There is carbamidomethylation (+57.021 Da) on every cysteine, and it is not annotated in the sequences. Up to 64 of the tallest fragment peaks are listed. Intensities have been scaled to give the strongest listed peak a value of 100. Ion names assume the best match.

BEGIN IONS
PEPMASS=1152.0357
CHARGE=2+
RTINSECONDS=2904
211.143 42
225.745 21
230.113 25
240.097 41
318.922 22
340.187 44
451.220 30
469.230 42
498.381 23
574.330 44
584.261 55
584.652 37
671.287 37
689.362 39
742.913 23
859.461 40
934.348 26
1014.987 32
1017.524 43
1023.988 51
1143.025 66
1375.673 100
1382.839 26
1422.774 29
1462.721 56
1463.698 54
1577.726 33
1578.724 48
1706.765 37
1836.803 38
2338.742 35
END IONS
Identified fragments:
574.330: y4+
689.362: y5+
859.461: y7+
1017.524: y9+
1375.673: y13+
1462.721: y14+
1577.726: y15+
1706.765: y16+
1014.987: y19-NH3++
240.097: b2-H2O+
451.220: b4-NH3+
230.113: a2+
1143.025: precursor-H2O++
211.143: internal-PL
340.187: internal-EPL
469.230: internal-EPLE
671.287: internal-PLEEDS
1578.724: y15+ 13C
Peptide: QEPLEEDSPSSSSAGLDK(lac)AQR
ID confidence: weak, 40%
Alternatives: something unlisted, weak, 60%

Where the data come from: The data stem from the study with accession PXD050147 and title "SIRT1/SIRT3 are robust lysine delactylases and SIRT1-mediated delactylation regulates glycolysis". Species: Homo sapiens. Proteins were digested with trypsin. For these measurements the instrument was Q Exactive HF and fragmentation was done by HCD.